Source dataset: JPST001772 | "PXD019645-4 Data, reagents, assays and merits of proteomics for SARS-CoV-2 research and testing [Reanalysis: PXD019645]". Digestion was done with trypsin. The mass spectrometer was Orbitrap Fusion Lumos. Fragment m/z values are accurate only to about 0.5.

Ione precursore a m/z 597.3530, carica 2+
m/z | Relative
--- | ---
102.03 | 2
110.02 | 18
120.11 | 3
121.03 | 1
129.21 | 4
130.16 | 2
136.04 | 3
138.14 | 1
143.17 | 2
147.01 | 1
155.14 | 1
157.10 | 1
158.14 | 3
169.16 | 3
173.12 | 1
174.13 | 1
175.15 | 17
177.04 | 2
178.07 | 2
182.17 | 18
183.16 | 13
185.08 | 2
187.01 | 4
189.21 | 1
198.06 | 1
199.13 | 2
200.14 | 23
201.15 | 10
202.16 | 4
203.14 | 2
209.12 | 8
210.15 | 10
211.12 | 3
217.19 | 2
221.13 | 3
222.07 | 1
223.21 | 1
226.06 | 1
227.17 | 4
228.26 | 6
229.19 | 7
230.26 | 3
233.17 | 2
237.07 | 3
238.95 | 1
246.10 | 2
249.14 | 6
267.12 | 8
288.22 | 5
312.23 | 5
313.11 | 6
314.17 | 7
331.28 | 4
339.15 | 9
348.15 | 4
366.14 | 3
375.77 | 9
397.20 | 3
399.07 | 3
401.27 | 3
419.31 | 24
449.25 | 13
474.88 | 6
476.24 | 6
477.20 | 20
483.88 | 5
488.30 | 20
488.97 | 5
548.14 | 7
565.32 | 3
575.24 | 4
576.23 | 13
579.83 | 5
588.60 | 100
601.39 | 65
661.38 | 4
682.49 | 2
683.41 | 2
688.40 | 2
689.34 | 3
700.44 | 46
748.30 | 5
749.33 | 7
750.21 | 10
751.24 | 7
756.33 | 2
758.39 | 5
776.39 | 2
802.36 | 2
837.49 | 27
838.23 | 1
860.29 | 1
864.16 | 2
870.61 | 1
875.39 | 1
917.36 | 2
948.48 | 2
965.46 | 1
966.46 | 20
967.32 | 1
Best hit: QVEHVLSLLR
P(correct): 99%
Monoisotopic mass: 1192.6928 Da | Precursor error: -1.1 ppm | Share of listed intensity explained: 62% | Backbone bonds with an ion: 8 of 9 | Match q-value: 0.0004 | Neutral mass: 1192.691 Da | Stretches of unproven order: Q1-V2
Peak identities: {"precursor-H2O^2+": 588.60, "y5": 601.39, "y6": 700.44, "y7": 837.49, "y7^2+": 419.31, "a2": 200.14, "y4": 488.30, "b4-NH3": 477.20, "y8": 966.46, "H immonium": 110.02, "y1": 175.15, "b5-NH3": 576.23, "b2-H2O": 210.15, "b3-H2O": 339.15, "b2": 228.26, "b4-H2O": 476.24, "y8^2+": 483.88, "y2": 288.22, "b5-H2O": 575.24, "a5": 565.32, "b6-NH3": 689.34, "y3": 401.27, "y1-NH3": 158.14, "y8-H2O": 948.48, "b7-NH3": 776.39, "y8 iso1": 967.32}